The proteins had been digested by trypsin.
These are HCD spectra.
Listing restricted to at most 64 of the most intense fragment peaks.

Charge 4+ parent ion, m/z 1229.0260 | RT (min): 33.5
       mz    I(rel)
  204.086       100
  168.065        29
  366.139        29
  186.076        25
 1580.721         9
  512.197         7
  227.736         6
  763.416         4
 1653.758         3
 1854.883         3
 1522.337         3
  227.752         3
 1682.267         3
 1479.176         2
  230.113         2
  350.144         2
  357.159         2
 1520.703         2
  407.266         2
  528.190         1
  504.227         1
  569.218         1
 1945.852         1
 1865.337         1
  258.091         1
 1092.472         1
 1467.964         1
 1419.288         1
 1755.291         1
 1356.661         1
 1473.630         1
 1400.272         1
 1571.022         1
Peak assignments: none
First choice: unknown
Observed mass: 4912.075 Da